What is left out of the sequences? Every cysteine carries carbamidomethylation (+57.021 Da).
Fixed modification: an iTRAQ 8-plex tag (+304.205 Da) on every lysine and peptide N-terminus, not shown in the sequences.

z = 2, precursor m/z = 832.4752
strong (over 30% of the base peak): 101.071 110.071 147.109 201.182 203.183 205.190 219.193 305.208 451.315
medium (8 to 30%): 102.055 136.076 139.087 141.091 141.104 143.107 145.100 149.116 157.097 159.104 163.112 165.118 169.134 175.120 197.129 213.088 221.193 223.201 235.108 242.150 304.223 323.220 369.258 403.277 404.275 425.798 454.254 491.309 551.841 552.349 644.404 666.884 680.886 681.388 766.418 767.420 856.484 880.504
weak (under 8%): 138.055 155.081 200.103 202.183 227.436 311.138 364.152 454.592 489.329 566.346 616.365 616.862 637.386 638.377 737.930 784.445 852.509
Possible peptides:
  VSFELFADK, probability 0.90
PTMs: only the fixed ones
Elemental formula: C64[13C]14H122N16[15N]2O21
Monoisotopic mass: 1662.9442 Da
Precursor mass error: -5.0 ppm
Explained intensity: 14%
Cleavages seen: 7 of 8
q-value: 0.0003
Neutral mass: 1662.936 Da
Annotation: 102.055 immonium E | 404.275 b(1)+ | 451.315 y(1)+ | 491.309 b(2)+ | 566.346 y(2)+ | 638.377 b(3)+ | 767.420 b(4)+ | 784.445 y(4)+ | 852.509 a(5)+ | 880.504 b(5)+

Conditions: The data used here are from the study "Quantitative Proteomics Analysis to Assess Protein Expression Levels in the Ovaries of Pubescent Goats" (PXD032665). Sample organism: Capra hircus. The sample: strain: Anhui white goat; material: ovary; itraq mix: prepubertal and pubertal ovaries. Protease for the digest: trypsin. Mass spectrometer: Q Exactive HF.